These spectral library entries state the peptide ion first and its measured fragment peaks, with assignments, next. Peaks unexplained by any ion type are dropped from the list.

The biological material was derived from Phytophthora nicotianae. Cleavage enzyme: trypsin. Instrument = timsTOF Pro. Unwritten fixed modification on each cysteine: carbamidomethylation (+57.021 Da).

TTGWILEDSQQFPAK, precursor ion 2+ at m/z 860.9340
(1720.8600,999) "parent+"
(1049.4940,310) "y9+"
(1162.5780,300) "y10+"
(446.2050,157) "b4+"
(559.2870,141) "b5+"
(418.2100,95) "a4+"
(1275.6720,92) "y11+"
(1518.7380,80) "y13+"
(1619.8130,73) "y14+"
(590.3400,73) "y5+"
(731.3630,71) "y12++"
(852.4280,66) "parent-NH3++"
(672.3730,61) "b6+"
(801.4050,60) "b7+"
(920.4560,60) "y8+"
(1406.6710,51) "b12+"
(531.2950,40) "a5+"
(541.2850,37) "b5-H2O+"
(654.3670,34) "b6-H2O+"
(428.1950,29) "b4-H2O+"
(462.2730,28) "y4+"
(644.3810,27) "a6+"
(315.2050,24) "y3+"
(1259.6000,23) "b11+"
(805.4320,18) "y7+"
Match probability: 99%

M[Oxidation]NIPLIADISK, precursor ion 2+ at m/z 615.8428
(856.5180,999) "y8+"
(375.1710,611) "b3+"
(262.0880,240) "b2+"
(510.2930,209) "internal-PLIAD"
(347.1770,176) "a3+"
(623.3790,157) "internal-PLIADI"
(533.2940,132) "y5+"
(311.1740,106) "b3-CH4SO+"
(646.3790,95) "y6+"
(462.2600,63) "y4+"
(838.5080,62) "y8-H2O+"
(759.4630,59) "y7+"
(969.5970,37) "y9+"
Match probability: 99%

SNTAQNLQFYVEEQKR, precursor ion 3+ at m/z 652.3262
(1581.8060,999) "y12+"
(1453.7380,363) "y11+"
(826.9280,325) "y13++"
(1753.8850,279) "y14+"
(1226.6281,244) "y9+"
(1954.9640,240) "parent+"
(788.4280,171) "y6+"
(670.3580,152) "y10++"
(1635.8280,142) "y13-NH3+"
(782.9010,125) "y12-NH3++"
(1098.5690,110) "y8+"
(671.3530,64) "y5-H2O+"
(689.3580,64) "y5+"
(951.5020,55) "y7+"
(1150.5170,54) "b10-NH3+"
Match probability: 99%

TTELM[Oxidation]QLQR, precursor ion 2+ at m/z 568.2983
(691.3560,999) "y5+"
(804.4470,988) "y6+"
(933.4880,926) "y7+"
(915.4810,713) "y7-H2O+"
(544.3220,517) "y4+"
(559.7930,454) "parent-NH3++"
(559.2960,316) "parent-H2O++"
(314.1360,220) "b3-H2O+"
(445.2300,215) "b4+"
(467.2500,129) "y7++"
(916.4660,121) "y7-NH3+"
(815.4000,114) "b7-H2O+"
(1034.5460,108) "y8+"
Match probability: 99%